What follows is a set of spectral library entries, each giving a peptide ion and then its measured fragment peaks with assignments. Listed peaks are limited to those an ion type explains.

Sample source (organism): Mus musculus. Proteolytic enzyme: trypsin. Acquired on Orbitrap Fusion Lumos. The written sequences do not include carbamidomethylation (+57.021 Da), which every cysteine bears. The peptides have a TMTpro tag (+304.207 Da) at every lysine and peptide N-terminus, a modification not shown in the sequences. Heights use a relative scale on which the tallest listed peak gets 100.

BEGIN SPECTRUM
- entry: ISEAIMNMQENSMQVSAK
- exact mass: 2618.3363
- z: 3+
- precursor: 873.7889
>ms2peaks
(101.071, 6) (Imm-Q)
(102.056, 3) (Imm-E)
(104.053, 25) (Imm-M)
(200.141, 2) (int. QV-CO)
(218.097, 4) (int. MN-CO)
(228.137, 4) (int. QV)
(246.091, 13) (int. MN)
(258.111, 7) (int. QE)
(260.108, 13) (int. MQ)
(305.217, 12) (cleaved tag)
(374.152, 5) (int. NMQ)
(390.305, 6) (a_1+)
(409.753, 6) (y_5-H2O++)
(418.300, 21) (b_1+)
(451.322, 50) (y_1+)
(475.278, 5) (y_6-H2O++)
(505.331, 7) (b_2+)
(522.362, 26) (y_2+)
(606.374, 3) (a_3+)
(609.391, 77) (y_3+)
(634.376, 28) (b_3+)
(677.419, 6) (a_4+)
(705.413, 88) (b_4+)
(708.459, 31) (y_4+)
(790.501, 9) (a_5+)
(818.500, 100) (b_5+)
(836.520, 11) (y_5+)
(921.548, 4) (a_6+)
(949.538, 29) (b_6+)
(1063.583, 28) (b_7+)
(1194.618, 14) (b_8+)
(1322.685, 5) (b_9+)
END SPECTRUM
Confidence in the match: 99%

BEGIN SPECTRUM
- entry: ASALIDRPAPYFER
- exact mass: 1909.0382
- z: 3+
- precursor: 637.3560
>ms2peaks
(112.088, 13) (Imm-R-NH3)
(120.082, 23) (Imm-F)
(157.109, 4) (y_1-H2O+)
(158.094, 11) (y_1-NH3+)
(175.120, 84) (y_1+)
(226.121, 4) (y_3++)
(233.128, 8) (int. PY-CO)
(261.125, 8) (int. PY)
(272.162, 4) (int. SAL)
(277.121, 4) (int. FE)
(287.136, 4) (y_2-NH3+)
(304.162, 4) (y_2+)
(305.217, 5) (cleaved tag)
(356.179, 6) (y_5++)
(376.252, 8) (b_1+)
(408.194, 6) (int. PYF)
(434.207, 8) (y_3-NH3+)
(451.236, 5) (y_3+)
(463.282, 11) (b_2+)
(509.768, 6) (y_8-NH3++)
(516.315, 9) (b_7++)
(518.273, 58) (y_8++)
(534.324, 31) (b_3+)
(537.240, 6) (int. PYFE)
(600.358, 22) (b_9++)
(619.409, 4) (a_4+)
(632.331, 3) (y_10++)
(647.406, 32) (b_4+)
(688.875, 5) (y_11++)
(694.318, 14) (y_5-NH3+)
(711.346, 34) (y_5+)
(730.421, 16) (b_11++)
(760.489, 6) (b_5+)
(782.386, 12) (y_6+)
(803.950, 5) (b_12++)
(861.428, 7) (y_7-H2O+)
(862.422, 12) (y_7-NH3+)
(868.461, 9) (b_13++)
(868.969, 17) (b_13++ isotope)
(879.440, 100) (y_7+)
(1018.519, 19) (y_8-NH3+)
(1035.553, 7) (y_8+)
(1133.541, 26) (y_9-NH3+)
(1246.639, 21) (y_10-NH3+)
(1359.716, 8) (y_11-NH3+)
(1430.732, 4) (y_12-NH3+)
(1517.791, 12) (y_13-NH3+)
END SPECTRUM
Confidence in the match: 99%

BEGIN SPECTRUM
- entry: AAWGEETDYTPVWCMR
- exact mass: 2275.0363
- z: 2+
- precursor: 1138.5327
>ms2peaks
(112.087, 3) (Imm-R-NH3)
(136.077, 9) (Imm-Y)
(158.093, 5) (y_1-NH3+)
(159.093, 26) (Imm-W)
(169.135, 10) (int. PV-CO)
(175.120, 40) (y_1+)
(197.130, 7) (int. PV)
(217.083, 3) (int. TD)
(264.083, 4) (int. CM-CO)
(289.133, 4) (y_2-NH3+)
(292.080, 5) (int. CM)
(305.214, 28) (cleaved tag)
(306.161, 12) (y_2+)
(347.119, 17) (int. WC)
(348.258, 33) (a_1+)
(373.151, 5) (int. WGE)
(376.253, 100) (b_1+)
(383.209, 9) (int. PVW)
(419.300, 15) (a_2+)
(447.291, 70) (b_2+)
(449.167, 12) (y_3-NH3+)
(466.194, 11) (y_3+)
(543.237, 11) (int. PVWC)
(605.378, 15) (a_3+)
(633.372, 23) (b_3+)
(635.245, 15) (y_4-NH3+)
(652.270, 16) (y_4+)
(690.394, 10) (b_4+)
(791.446, 6) (a_5+)
(819.436, 13) (b_5+)
(831.366, 17) (y_6-NH3+)
(848.396, 33) (y_6+)
(948.479, 5) (b_6+)
(1112.507, 70) (y_8+)
(1113.507, 79) (y_8+ isotope)
(1164.556, 13) (b_8+)
(1165.566, 14) (b_8+ isotope)
(1227.545, 5) (y_9+)
(1457.637, 4) (y_11+)
(1643.682, 5) (y_13+)
END SPECTRUM
Confidence in the match: 99%

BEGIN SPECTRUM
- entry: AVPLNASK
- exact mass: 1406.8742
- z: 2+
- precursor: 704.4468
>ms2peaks
(183.150, 10) (int. PL-CO)
(211.146, 8) (int. PL)
(305.216, 29) (cleaved tag)
(325.188, 8) (int. PLN)
(348.258, 19) (a_1+)
(376.253, 100) (b_1+)
(396.224, 4) (int. PLNA)
(447.326, 20) (a_2+)
(451.322, 24) (y_1+)
(467.294, 3) (y_6++)
(475.322, 64) (b_2+)
(538.355, 19) (y_2+)
(609.391, 22) (y_3+)
(685.463, 6) (b_4+)
(706.409, 5) (y_4-NH3+)
(723.433, 24) (y_4+)
(799.508, 9) (b_5+)
(836.517, 7) (y_5+)
(870.534, 5) (b_6+)
(916.540, 4) (y_6-NH3+)
(933.573, 65) (y_6+)
(957.580, 3) (b_7+)
(1032.647, 7) (y_7+)
END SPECTRUM
Confidence in the match: 99%

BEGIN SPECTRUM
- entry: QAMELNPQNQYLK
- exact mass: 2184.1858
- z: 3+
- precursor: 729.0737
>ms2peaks
(101.071, 23) (Imm-Q)
(136.076, 28) (Imm-Y)
(305.213, 25) (cleaved tag)
(451.320, 100) (y_1+)
(504.314, 35) (b_2+)
(564.410, 44) (y_2+)
(635.354, 25) (b_3+)
(727.464, 33) (y_3+)
(764.394, 74) (b_4+)
(877.485, 34) (b_5+)
(991.526, 48) (b_6+)
END SPECTRUM
Confidence in the match: 99%